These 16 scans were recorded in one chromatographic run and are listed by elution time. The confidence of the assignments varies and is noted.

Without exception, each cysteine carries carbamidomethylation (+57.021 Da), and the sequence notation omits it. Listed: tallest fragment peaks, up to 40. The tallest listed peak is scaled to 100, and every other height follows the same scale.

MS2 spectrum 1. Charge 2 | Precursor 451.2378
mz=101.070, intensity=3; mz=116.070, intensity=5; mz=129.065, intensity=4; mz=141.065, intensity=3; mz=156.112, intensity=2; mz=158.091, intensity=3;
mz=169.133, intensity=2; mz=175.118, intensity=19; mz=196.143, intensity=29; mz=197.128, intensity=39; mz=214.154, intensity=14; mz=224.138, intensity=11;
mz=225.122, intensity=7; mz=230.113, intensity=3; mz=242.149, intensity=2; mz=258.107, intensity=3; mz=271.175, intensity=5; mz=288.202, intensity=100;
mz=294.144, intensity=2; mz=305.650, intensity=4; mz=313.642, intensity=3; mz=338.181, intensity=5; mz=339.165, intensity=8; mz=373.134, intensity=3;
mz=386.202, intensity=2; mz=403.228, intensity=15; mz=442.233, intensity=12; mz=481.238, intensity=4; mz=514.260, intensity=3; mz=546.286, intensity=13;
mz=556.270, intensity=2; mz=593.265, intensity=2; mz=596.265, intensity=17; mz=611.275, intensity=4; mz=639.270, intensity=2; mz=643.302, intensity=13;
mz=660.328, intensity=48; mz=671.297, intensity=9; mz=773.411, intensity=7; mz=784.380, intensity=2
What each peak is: a1 (101.070) | y1-NH3 (158.091) | y1 (175.118) | a2 (214.154) | b2-H2O (224.138) | b2-NH3 (225.122) | internal-NE(me)-CO (230.113) | b2 (242.149) | internal-NE(me) (258.107) | y2-NH3 (271.175) | y2 (288.202) | b3-H2O (338.181) | b3-NH3 (339.165) | internal-NE(me)D (373.134) | y3-NH3 (386.202) | y3 (403.228) | prec-H2O++ (442.233) | b4-H2O (481.238) | y4 (546.286) | b5-H2O (596.265) | y5-NH3 (643.302) | y5 (660.328) | y6 (773.411)
Peptide: QLNE(me)DLR - 0.90

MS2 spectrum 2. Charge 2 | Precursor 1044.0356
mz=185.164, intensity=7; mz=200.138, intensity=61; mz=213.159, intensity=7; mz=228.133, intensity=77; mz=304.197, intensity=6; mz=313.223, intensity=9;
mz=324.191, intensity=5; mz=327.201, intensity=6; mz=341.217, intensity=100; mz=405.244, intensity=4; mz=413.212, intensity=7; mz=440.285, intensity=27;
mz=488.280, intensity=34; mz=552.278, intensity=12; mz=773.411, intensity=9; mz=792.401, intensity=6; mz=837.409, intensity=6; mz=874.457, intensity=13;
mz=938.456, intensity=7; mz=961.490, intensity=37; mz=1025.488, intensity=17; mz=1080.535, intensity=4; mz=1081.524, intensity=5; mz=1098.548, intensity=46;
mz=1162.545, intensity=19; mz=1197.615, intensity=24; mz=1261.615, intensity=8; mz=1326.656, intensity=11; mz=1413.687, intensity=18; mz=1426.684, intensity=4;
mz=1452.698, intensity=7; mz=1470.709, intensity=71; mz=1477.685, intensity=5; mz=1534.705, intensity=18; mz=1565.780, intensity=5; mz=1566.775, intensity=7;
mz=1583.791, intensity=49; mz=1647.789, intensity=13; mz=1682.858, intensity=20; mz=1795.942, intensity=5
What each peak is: internal-LV-CO (185.164) | a2 (200.138) | internal-LV (213.159) | b2 (228.133) | y2 (304.197) | a3 (313.223) | b3-NH3 (324.191) | b3 (341.217) | y3 (405.244) | b4 (440.285) | y4-CH4SO (488.280) | y4 (552.278) | y7-CH4SO (773.411) | y7 (837.409) | y8-CH4SO (874.457) | y8 (938.456) | y9-CH4SO (961.490) | y9 (1025.488) | y10-CH4SO (1098.548) | y10 (1162.545) | y11-CH4SO (1197.615) | y11 (1261.615) | y12-CH4SO (1326.656) | y13-CH4SO (1413.687) | y14-CH4SO (1470.709) | y13 (1477.685) | y14 (1534.705) | y15-CH4SO (1583.791) | y15 (1647.789) | y16-CH4SO (1682.858) | y17-CH4SO (1795.942)
Peptide: NILVIGSEVHSTGLDM(ox)TTR(me2) - 0.85

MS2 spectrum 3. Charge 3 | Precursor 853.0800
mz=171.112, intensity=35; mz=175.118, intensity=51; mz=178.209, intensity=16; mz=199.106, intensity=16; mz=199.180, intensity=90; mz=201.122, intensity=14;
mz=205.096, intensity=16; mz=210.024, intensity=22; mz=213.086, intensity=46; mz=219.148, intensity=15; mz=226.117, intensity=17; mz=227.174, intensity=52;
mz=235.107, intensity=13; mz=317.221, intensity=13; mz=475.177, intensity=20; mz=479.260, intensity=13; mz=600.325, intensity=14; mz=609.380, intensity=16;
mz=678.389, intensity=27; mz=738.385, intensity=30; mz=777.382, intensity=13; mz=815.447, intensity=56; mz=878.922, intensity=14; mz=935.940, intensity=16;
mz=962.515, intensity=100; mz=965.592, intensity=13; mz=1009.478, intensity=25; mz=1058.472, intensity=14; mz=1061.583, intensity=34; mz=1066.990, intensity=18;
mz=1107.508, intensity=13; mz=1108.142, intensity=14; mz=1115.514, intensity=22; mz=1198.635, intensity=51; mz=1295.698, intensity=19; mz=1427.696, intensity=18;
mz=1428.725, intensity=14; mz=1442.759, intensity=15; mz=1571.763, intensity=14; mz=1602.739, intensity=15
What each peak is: nothing assigned
Peptide: unidentified

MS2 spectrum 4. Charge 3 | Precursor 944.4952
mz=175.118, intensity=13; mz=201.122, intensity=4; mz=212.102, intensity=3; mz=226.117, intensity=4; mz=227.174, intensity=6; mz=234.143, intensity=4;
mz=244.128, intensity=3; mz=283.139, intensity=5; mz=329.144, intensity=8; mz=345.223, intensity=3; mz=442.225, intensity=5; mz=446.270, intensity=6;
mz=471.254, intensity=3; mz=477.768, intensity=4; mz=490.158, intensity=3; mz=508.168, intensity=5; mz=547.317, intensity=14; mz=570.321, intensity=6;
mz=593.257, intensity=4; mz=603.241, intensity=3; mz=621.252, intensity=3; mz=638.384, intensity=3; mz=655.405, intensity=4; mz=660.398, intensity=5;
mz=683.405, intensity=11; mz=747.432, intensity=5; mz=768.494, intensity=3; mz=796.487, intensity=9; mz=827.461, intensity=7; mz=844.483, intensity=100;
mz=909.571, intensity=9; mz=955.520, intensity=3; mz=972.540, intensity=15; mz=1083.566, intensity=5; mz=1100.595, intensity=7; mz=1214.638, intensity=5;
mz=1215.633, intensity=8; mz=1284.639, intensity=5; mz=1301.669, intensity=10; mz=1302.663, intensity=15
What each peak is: y1 (175.118) | internal-IS (201.122) | internal-QP (226.117) | internal-IL (227.174) | internal-NDV (329.144) | y3 (345.223) | internal-NDVI (442.225) | y4 (446.270) | b4 (471.254) | y9-H2O++ (477.768) | y5 (547.317) | b5 (570.321) | a6 (655.405) | y6 (660.398) | b6 (683.405) | y7 (747.432) | a7 (768.494) | b7 (796.487) | y8-NH3 (827.461) | y8 (844.483) | b8 (909.571) | y9-NH3 (955.520) | y9 (972.540) | y10-NH3 (1083.566) | y10 (1100.595) | y11 (1215.633) | y12-H2O (1284.639) | y12 (1302.663)
Peptide: LKNDVILISDTGM(ox)ISN(deam)QQPSITTGLR - 0.55 or LKNDVILISDTGM(ox)ISNQQPSITTGLR at M+1 - 0.35

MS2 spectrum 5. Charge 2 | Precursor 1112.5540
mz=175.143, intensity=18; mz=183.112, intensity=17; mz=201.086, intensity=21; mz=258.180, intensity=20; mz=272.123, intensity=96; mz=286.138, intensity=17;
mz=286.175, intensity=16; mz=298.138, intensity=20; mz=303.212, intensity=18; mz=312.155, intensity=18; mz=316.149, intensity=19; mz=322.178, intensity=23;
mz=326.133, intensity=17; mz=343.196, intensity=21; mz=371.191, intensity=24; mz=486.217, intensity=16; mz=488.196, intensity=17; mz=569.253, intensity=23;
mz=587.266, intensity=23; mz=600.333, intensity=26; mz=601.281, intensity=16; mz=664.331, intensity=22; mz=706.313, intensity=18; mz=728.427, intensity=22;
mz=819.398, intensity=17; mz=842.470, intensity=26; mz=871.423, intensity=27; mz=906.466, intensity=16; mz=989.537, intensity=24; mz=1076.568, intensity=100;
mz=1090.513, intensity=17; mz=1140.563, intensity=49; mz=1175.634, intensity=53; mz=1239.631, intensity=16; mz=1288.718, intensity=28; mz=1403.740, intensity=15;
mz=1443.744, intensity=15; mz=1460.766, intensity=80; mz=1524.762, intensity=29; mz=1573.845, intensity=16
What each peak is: nothing assigned
Peptide: unassigned

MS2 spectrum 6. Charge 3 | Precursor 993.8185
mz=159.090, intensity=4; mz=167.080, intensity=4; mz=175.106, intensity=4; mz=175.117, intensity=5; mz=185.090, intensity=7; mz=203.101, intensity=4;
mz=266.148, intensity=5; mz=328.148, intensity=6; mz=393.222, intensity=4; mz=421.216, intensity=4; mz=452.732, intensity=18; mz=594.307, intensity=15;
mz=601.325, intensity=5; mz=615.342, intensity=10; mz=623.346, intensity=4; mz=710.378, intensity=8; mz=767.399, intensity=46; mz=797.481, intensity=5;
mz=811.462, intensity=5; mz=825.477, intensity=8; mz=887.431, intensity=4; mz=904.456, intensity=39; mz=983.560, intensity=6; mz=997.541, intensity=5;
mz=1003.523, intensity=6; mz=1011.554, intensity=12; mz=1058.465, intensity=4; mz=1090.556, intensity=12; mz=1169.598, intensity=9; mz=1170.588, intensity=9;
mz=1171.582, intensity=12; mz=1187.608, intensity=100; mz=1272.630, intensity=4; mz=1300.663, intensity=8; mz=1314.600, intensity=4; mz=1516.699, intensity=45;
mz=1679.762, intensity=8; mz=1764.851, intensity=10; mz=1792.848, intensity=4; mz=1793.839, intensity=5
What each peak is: W immonium (159.090) | a2 (175.106) | y1 (175.117) | b2-H2O (185.090) | b2 (203.101) | b3-H2O (328.148) | internal-PSVH (421.216) | y8++ (452.732) | y11++ (594.307) | b5 (615.342) | y5 (623.346) | y6 (710.378) | y7 (767.399) | a7 (797.481) | b7 (825.477) | y8-NH3 (887.431) | y8 (904.456) | a8 (983.560) | y9 (1003.523) | b8 (1011.554) | y10 (1090.556) | y11-H2O (1169.598) | y11-NH3 (1170.588) | b9 (1171.582) | y11 (1187.608) | b12 (1516.699) | b13 (1679.762) | a14 (1764.851) | b14 (1792.848) | b14 13C (1793.839)
Peptide: TTE(me)IRPIWCETDYLPSVHGSSLFTR - 0.90

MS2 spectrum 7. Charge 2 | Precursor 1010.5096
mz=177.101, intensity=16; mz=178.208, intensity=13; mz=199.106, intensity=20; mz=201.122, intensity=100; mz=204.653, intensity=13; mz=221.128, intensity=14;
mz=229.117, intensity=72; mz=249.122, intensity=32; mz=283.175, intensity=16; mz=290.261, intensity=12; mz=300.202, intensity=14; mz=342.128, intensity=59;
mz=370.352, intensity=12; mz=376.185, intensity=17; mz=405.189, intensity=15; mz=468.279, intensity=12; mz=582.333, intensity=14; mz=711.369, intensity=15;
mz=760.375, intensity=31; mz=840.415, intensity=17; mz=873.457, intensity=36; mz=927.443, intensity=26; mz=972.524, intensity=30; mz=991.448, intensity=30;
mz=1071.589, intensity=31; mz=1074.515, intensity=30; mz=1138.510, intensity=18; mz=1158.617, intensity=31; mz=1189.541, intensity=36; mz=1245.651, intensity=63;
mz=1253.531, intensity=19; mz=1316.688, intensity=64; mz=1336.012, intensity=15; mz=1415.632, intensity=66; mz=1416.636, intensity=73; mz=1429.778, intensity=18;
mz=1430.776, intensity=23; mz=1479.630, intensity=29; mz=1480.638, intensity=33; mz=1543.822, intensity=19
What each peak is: a2 (177.101) | y2-NH3 (283.175) | y2 (300.202) | y7 (760.375) | y8 (873.457) | y9 (972.524) | y10 (1071.589) | y11 (1158.617) | y12 (1245.651) | y13 (1316.688) | y14 (1429.778) | y14 13C (1430.776) | y15 (1543.822)
Peptide: GFANSNLASSVVLSAGMNPR(me2) - 0.85

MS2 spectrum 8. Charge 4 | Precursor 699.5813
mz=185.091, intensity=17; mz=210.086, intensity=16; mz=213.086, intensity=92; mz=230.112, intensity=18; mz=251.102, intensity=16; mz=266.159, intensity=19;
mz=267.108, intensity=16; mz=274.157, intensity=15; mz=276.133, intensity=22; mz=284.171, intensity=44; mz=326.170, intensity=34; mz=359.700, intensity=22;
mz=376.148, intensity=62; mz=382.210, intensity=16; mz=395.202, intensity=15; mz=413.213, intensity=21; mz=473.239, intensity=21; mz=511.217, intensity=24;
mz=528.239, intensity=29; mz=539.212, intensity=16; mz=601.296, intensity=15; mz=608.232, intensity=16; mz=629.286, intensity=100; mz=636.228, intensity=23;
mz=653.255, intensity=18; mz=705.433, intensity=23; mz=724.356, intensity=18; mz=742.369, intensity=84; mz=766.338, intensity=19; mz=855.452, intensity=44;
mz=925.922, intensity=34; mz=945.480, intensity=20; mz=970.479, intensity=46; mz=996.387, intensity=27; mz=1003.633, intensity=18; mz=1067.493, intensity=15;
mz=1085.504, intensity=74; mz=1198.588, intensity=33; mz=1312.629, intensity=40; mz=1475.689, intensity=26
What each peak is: internal-PD-CO (185.091) | internal-PD (213.086) | y2-H2O (266.159) | internal-EH (267.108) | b2 (274.157) | internal-FQ (276.133) | y2 (284.171) | internal-PDL (326.170) | internal-PDY (376.148) | y3-H2O (395.202) | y3 (413.213) | b8++ (473.239) | y4-NH3 (511.217) | y4 (528.239) | internal-PDYY (539.212) | internal-PDLFQ (601.296) | y5 (629.286) | internal-PDYYN (653.255) | y6-H2O (724.356) | y6 (742.369) | internal-PDYYNL (766.338) | y7 (855.452) | y15++ (925.922) | b8 (945.480) | y8 (970.479) | y9-H2O (1067.493) | y9 (1085.504) | y10 (1198.588) | y11 (1312.629) | y12 (1475.689)
Peptide: MK(me)PDLFQAPDYYNLDDLLTDEHK - 0.75 or MKPD(me)LFQAPDYYNLDDLLTDEHK - 0.15

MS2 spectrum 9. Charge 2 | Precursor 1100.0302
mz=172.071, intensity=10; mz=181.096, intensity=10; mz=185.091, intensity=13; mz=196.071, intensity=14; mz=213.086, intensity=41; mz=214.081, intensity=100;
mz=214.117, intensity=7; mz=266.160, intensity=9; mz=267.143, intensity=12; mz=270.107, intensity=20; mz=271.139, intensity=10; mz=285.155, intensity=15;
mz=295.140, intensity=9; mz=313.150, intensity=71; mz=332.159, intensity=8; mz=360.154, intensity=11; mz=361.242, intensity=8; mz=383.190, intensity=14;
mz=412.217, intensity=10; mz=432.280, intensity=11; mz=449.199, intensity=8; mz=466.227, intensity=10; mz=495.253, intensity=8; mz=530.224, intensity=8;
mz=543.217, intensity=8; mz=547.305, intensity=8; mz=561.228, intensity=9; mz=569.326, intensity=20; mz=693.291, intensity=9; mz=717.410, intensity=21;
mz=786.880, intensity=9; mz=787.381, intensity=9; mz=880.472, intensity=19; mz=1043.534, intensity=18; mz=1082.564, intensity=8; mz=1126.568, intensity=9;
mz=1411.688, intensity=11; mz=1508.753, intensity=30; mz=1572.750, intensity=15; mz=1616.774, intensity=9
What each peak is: b2-H2O (196.071) | b2 (214.081) | internal-NV (214.117) | internal-PGD (270.107) | a3 (285.155) | b3-H2O (295.140) | b3 (313.150) | y3 (361.242) | internal-PGDL (383.190) | b4 (412.217) | y4 (432.280) | internal-YGID (449.199) | b5-H2O (495.253) | internal-PGDLM(ox) (530.224) | y5 (547.305) | internal-PGDLM(ox)Y (693.291) | y7 (717.410) | y14++ (786.880) | y14++ 13C (787.381) | y8 (880.472) | y9 (1043.534) | y10-CH4SO (1126.568) | y14-CH4SO (1508.753) | y14 (1572.750)
Peptide: (ac)-GNVVTNPGDLM(ox)YYGIDATIK - 0.70 or (ac)-GNVVTNP(ox)GDLMYYGIDATIK - 0.15

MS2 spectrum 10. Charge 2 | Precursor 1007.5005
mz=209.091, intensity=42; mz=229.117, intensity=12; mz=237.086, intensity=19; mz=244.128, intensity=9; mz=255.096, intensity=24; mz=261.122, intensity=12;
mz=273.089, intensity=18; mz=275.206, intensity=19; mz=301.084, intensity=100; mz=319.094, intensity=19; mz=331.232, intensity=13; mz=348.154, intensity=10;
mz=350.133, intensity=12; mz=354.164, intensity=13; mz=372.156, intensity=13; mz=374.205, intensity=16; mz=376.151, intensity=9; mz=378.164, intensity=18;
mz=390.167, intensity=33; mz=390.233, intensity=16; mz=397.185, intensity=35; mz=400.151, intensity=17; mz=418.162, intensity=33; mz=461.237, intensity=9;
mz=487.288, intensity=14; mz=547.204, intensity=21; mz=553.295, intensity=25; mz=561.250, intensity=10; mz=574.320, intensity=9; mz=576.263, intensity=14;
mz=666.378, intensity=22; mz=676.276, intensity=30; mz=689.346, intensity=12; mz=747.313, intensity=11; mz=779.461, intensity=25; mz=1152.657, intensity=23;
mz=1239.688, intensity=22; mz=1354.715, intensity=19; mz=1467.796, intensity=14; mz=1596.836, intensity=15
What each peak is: internal-EV (229.117) | internal-DK (244.128) | b2-CH4SO (255.096) | internal-PY (261.122) | y2 (275.206) | b2-H2O (301.084) | b2 (319.094) | internal-SPY (348.154) | b3-CH4SO (354.164) | internal-PYI (374.205) | a3 (390.167) | y3 (390.233) | b3-H2O (400.151) | b3 (418.162) | internal-SPYI (461.237) | internal-PYIL (487.288) | b4 (547.204) | y4 (553.295) | y5 (666.378) | y6 (779.461) | y9 (1152.657) | y10 (1239.688) | y11 (1354.715) | y12 (1467.796) | y13 (1596.836)
Peptide: (ac)-M(ox)EVELDSPYILLYDKK - 0.85

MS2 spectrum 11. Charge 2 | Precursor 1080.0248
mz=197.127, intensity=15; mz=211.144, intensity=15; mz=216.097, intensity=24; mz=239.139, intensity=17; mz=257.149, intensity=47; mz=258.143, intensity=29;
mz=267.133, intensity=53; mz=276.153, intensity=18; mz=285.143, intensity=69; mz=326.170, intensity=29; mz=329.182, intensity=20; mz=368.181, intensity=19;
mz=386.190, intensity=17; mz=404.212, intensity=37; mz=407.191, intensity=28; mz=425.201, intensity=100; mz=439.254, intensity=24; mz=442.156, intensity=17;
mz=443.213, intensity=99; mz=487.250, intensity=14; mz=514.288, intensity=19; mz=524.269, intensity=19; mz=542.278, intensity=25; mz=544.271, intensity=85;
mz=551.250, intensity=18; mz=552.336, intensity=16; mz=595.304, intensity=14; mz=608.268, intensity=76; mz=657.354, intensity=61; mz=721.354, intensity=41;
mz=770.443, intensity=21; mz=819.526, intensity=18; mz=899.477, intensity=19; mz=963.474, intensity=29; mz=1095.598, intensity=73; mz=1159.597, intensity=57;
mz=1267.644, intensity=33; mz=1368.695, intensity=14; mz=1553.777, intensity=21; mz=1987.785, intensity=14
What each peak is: internal-PV (197.127) | internal-NT (216.097) | a2 (257.149) | y2-H2O (258.143) | b2-H2O (267.133) | y2 (276.153) | b2 (285.143) | internal-PVE (326.170) | y3-H2O (329.182) | b3-H2O (368.181) | b3 (386.190) | y4 (404.212) | b4-H2O (425.201) | internal-PVEI (439.254) | b4 (443.213) | y5-CH4SO (487.250) | a5 (514.288) | b5-H2O (524.269) | b5 (542.278) | y6-CH4SO (544.271) | y5 (551.250) | internal-PVEII (552.336) | b6-H2O (595.304) | y6 (608.268) | y7-CH4SO (657.354) | y7 (721.354) | y9-CH4SO (899.477) | y9 (963.474) | y11-CH4SO (1095.598) | y11 (1159.597) | y13-CH4SO (1267.644) | y14-CH4SO (1368.695) | y16-CH4SO (1553.777)
Peptide: (ac)-IETGVANTGDPVEIIGM(ox)GAEK - 0.90

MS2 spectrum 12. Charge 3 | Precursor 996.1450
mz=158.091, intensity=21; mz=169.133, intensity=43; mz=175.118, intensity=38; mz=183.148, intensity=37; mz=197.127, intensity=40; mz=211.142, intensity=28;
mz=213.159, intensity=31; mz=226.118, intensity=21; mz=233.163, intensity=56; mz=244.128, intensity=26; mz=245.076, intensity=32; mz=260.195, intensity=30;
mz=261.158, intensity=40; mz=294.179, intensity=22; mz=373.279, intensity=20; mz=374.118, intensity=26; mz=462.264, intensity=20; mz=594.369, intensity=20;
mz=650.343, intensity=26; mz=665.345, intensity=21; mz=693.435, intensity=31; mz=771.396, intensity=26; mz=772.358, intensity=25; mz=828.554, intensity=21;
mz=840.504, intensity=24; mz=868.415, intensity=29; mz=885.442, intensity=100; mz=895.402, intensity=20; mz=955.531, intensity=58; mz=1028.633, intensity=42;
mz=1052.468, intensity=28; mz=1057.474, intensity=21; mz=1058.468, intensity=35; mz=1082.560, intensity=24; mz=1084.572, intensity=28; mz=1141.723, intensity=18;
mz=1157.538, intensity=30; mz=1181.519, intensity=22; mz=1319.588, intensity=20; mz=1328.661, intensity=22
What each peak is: b3-H2O++ (175.118) | y2 (294.179) | internal-DEE (374.118) | b5 (594.369) | y5 (665.345) | b6 (693.435) | b7 (840.504) | y7 (895.402) | b8 (955.531) | y8 (1058.468) | b9 (1084.572) | y9 (1157.538)
Peptide: RPLLNVFDEENNQFLVYN(deam)DEELFK - 0.85

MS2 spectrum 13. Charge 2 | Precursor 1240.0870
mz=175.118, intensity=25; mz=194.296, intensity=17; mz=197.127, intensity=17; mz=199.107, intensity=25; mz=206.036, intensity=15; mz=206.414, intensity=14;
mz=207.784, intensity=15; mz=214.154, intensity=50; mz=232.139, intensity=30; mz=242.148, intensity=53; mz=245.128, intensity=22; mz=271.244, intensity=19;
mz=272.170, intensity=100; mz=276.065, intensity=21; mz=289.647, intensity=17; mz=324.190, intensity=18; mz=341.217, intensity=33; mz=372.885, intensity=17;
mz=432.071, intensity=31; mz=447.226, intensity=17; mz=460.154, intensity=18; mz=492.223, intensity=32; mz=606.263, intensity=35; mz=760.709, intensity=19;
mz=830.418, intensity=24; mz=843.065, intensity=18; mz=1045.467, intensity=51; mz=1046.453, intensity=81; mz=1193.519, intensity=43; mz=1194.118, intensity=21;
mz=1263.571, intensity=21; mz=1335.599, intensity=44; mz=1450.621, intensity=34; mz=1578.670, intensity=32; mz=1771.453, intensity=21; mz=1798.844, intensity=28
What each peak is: y1 (175.118) | a2 (214.154) | y2 (232.139) | b2 (242.148) | internal-FP (245.128) | b3-NH3 (324.190) | b3 (341.217) | y4 (492.223) | y5 (606.263) | y9 (1046.453) | y10 (1193.519) | y12 (1335.599) | y13 (1450.621)
Peptide: QIVLFDAIEDAAFPEVN(deam)NMEGR - 0.85

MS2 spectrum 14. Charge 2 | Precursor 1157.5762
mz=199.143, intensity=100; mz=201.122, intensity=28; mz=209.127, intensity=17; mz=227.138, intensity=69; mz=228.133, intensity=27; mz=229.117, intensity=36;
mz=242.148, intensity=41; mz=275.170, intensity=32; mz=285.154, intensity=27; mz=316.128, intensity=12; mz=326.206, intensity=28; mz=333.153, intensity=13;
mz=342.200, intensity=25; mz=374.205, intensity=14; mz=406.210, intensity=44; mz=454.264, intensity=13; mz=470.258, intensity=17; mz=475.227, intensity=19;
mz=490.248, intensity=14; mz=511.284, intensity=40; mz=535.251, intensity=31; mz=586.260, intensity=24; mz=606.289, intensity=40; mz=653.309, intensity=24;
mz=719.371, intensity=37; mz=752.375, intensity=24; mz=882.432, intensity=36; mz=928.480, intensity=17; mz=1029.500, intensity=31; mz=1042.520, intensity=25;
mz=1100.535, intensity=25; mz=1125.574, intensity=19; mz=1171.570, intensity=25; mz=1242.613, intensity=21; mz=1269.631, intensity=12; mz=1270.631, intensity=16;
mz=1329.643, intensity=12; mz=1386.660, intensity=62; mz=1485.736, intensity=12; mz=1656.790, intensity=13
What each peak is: a2 (199.143) | y2-NH3 (201.122) | b2-H2O (209.127) | b2 (227.138) | internal-VQ (228.133) | y3 (275.170) | internal-VQG (285.154) | b3 (326.206) | internal-QGF (333.153) | y4 (406.210) | b4 (454.264) | b5 (511.284) | y5 (535.251) | y6 (606.289) | y7 (719.371) | y8 (882.432) | b9 (928.480) | y9 (1029.500) | y10 (1100.535) | b12-H2O (1125.574) | y11 (1171.570) | y12 (1242.613) | y13 (1329.643) | y14 (1386.660) | y15 (1485.736) | y17 (1656.790)
Peptide: (ac)-AIVQGFGNVGSAAAFYLAEMGAK - 0.85

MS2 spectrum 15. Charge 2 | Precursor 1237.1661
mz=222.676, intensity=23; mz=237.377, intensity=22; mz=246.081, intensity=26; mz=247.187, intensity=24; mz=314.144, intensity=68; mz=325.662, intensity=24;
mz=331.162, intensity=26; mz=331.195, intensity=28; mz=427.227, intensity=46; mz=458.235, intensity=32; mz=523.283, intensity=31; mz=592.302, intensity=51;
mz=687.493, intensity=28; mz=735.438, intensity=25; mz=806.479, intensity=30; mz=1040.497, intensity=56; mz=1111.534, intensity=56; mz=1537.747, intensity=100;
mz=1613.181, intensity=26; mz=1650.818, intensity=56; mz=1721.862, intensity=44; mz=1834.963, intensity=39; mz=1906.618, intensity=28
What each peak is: b3 (314.144) | internal-TAGT (331.162) | b4 (427.227) | b5-NH3 (523.283) | y6 (592.302) | b7-NH3 (735.438) | b8-NH3 (806.479) | y10 (1040.497) | y11 (1111.534) | y15 (1537.747) | y16 (1650.818) | y17 (1721.862) | y18 (1834.963)
Peptide: NAQLLVLAINQALASE(me)AFSTAGTR - 0.35

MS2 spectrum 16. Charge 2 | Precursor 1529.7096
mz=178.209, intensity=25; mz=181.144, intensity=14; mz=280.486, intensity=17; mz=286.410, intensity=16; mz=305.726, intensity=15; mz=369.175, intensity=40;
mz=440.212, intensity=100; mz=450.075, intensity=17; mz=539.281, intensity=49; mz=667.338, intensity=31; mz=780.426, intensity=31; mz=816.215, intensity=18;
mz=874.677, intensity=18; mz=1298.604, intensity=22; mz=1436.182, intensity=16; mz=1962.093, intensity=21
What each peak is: b4 (369.175) | b5 (440.212) | b6 (539.281) | b7 (667.338) | b8 (780.426) | y10 (1298.604)
Peptide: (+26)-AGVDAVQIFDSWGGMLSPVDYQEFSWK - 0.40

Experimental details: Source species: Flavobacterium johnsoniae UW101. The study characterises the O-glycoproteome of the gliding Bacteroidota bacterium Flavobacterium johnsoniae, identifying glycosylation sites and the major glycan structure. Cells were fractionated into membrane (cell envelope), soluble and culture fluid fractions. Each fraction was separated by SDS-PAGE into 12 bands and analysed. Sample conditions: strain: UW101; material: soluble fraction; extract: SDS-PAGE gel bands, trypsin digest. Enzymatic digestion was performed using trypsin. Instrument for these spectra: Orbitrap Fusion Lumos.